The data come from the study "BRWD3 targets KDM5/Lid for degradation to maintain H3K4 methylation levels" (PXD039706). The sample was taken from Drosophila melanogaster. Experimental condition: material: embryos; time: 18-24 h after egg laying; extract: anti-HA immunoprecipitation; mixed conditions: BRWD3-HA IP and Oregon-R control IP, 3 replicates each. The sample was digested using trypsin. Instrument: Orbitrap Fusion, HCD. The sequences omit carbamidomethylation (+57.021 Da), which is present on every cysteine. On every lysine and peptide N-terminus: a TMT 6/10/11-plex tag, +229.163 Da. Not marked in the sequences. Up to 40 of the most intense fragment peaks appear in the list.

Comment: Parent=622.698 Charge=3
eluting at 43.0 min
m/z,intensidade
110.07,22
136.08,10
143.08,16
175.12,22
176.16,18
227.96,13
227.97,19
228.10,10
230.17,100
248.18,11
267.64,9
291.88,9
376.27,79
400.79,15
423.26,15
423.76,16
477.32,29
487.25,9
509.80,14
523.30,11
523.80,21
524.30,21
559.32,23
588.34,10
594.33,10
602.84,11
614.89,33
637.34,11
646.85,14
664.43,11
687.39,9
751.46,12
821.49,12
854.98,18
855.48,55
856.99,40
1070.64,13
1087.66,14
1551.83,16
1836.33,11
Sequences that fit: {"KEEAEASSVTK": "90%"}
Molecular formula: C72[13C]12H143N16[15N]3O27; Theoretical neutral mass: 1865.0714 Da; Intensity explained: 34%; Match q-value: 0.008; Protein: Pre-mRNA-splicing factor CWC22 homolog (ncm, Q9VJ87); Residues: 132-142; Protein's organism: Drosophila melanogaster; Measured neutral mass: 1865.072 Da
Peak annotations: 376.27 = y1 | 477.32 = y2 | 821.49 = y6 | 423.26 = b3(2+) | 523.30 = b5(2+) | 637.34 = b8-17(2+) | 230.17 = tag ion | 423.76 = b3(2+)+i